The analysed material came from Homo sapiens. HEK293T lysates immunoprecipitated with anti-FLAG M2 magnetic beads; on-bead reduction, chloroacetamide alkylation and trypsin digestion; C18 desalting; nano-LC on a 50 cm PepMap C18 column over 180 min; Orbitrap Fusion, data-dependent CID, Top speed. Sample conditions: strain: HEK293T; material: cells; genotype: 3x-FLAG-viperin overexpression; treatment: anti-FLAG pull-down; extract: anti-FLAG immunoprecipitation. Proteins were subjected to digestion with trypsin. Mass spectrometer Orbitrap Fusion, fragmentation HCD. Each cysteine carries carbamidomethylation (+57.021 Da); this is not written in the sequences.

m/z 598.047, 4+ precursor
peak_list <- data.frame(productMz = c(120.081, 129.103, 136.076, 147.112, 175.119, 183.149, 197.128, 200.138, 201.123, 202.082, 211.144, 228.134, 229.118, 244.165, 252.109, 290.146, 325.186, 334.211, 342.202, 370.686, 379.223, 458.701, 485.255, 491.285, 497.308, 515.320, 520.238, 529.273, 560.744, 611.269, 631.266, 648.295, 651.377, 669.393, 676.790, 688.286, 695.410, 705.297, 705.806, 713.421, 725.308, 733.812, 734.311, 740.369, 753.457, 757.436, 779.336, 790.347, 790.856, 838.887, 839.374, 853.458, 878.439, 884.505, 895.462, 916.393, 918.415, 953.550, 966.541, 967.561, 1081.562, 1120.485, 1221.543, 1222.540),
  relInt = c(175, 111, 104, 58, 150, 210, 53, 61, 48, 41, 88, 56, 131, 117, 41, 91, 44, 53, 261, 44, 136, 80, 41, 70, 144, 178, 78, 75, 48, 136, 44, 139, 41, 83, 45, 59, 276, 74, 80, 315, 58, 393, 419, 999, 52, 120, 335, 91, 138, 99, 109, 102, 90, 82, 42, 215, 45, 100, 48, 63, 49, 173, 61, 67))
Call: KLTATPTPLGGMTGFHMQTEDR
ID confidence: very strong
Mods: none
Theoretical neutral mass: 2388.1566 Da
Share of listed intensity explained: 55%
Cleavages seen: 14 of 21
Source protein: Splicing factor 3B subunit 1 (SF3B1, O75533)
Organism: Homo sapiens
Order not shown by the fragments: K1-T5, P6-T7, G14-F15, T19-E20
Ions assigned:
734.311  y13++ iso1
733.812  y13++
779.336  y6+
713.421  b7+
695.410  b7-H2O+
916.393  y7+
183.149  int. PL-CO
515.320  b5+
120.081  Imm-F
1120.485  y9+
175.119  y1+
497.308  b5-H2O+
648.295  y5+
790.856  y14++ iso1
611.269  y10++
838.887  y15++
790.347  y14++
290.146  y2+
211.144  int. PL
458.701  y7++
520.238  y4+
705.297  y12++
1222.540  y10+ iso1
1221.543  y10+
228.134  int. LGG
560.744  y9++
676.790  y11++
631.266  y5-NH3+
325.186  int. PLGG
252.109  y4-NH3++
Apparently also in the isolation window: IDIIPNPQER (2+), giving b2+ 229.118, b3+ 342.202, y4+ 529.273, y6+ 740.369, y7+ 853.458, y8+ 966.541, y9+ 1081.562